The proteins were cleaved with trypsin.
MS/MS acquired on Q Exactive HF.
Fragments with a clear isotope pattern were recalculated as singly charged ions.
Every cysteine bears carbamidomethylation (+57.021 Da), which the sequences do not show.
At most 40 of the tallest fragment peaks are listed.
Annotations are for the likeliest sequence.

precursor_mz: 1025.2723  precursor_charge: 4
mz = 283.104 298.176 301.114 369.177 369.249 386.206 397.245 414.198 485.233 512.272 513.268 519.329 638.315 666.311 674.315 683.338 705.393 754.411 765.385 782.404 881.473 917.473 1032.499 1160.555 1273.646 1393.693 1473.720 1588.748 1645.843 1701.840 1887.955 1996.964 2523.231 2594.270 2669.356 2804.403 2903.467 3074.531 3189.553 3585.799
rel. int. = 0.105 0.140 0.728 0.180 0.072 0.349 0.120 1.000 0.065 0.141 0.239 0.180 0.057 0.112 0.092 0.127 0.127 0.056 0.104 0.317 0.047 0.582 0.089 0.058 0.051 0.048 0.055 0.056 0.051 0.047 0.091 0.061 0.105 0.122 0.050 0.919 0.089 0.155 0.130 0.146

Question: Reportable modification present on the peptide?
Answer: Yes, modified as follows: acetylation on the N-terminus.

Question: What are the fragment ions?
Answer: {"y4": 519.329, "y6": 705.393, "y8": 917.473, "y9": 1032.499, "y10": 1160.555, "y11": 1273.646, "y13": 1473.720, "y14": 1588.748, "y15": 1701.840, "y18": 1996.964, "y23": 2523.231, "y24": 2594.270, "y26": 2804.403, "y27": 2903.467, "y29": 3074.531, "y30": 3189.553, "y34": 3585.799, "b3": 301.114, "b4": 414.198, "b5": 513.268, "y26-18(2+)": 1393.693, "b3-18": 283.104, "a4": 386.206, "internal PSI": 298.176, "internal IVPS": 397.245, "internal PSIVD": 512.272, "internal PDADFK": 674.315}

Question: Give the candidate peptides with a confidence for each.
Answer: (ac)-SGNIVPSIVDGNVPIAGLDQLSAHLDEAIQDPDADFKPK, very strong, 99%

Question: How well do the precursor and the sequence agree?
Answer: The calculated m/z is 1025.2721, so the error is +0.2 ppm.